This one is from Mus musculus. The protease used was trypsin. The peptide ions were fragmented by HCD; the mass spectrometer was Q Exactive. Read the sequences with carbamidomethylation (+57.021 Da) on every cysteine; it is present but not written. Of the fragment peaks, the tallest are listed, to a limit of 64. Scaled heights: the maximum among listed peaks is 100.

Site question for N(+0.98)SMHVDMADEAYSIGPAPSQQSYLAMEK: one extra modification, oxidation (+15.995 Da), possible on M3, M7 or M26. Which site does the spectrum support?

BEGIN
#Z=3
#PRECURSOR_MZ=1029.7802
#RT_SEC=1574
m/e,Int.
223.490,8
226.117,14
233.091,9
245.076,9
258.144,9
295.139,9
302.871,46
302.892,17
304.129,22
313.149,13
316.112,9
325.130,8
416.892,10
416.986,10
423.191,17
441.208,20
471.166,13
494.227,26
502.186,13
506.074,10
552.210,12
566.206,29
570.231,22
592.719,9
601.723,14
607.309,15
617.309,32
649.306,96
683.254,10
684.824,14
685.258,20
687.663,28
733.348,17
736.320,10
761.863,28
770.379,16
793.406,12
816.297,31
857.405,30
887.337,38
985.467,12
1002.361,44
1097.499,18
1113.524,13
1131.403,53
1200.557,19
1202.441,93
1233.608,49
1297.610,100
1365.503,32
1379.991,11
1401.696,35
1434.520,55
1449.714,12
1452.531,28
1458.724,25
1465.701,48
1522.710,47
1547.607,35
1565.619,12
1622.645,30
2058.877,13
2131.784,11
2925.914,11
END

The ion evidence from y11(2+) at 649.306, b11 at 1202.441 and y11 at 1297.610 matches a modified M26 and not a modification on M7. The observation of y11(2+) at 649.306, b11 at 1202.441 and y11 at 1297.610 is consistent with M26 and inconsistent with M3. The site is M26, and the peptide is written N(+0.98)SMHVDMADEAYSIGPAPSQQSYLAM(+15.99)EK.

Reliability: strong, 95%
Peak annotations:
423.19 → y3
494.23 → y4
607.31 → y5
770.38 → y6
857.41 → y7
985.47 → y8
1113.52 → y9
1200.56 → y10
1297.61 → y11
649.31 → y11(2+)
684.82 → y12(2+)
1465.70 → y13
733.35 → y13(2+)
1522.71 → y14
761.86 → y14(2+)
471.17 → b4
570.23 → b5
685.26 → b6
816.30 → b7
887.34 → b8
1002.36 → b9
1131.40 → b10
566.21 → b10(2+)
1202.44 → b11
601.72 → b11(2+)
1365.50 → b12
683.25 → b12(2+)
1452.53 → b13
1565.62 → b14
1622.65 → b15
258.14 → y2-H2O
793.41 → y7-CH4SO
1233.61 → y11-CH4SO
617.31 → y11-CH4SO(2+)
1401.70 → y13-CH4SO
1458.72 → y14-CH4SO
592.72 → b11-H2O(2+)
1434.52 → b13-H2O
1547.61 → b14-H2O
226.12 → GPA internal
245.08 → DE internal
295.14 → PSQ-H2O internal
313.15 → PSQ internal
316.11 → ADE internal
441.21 → PSQQ internal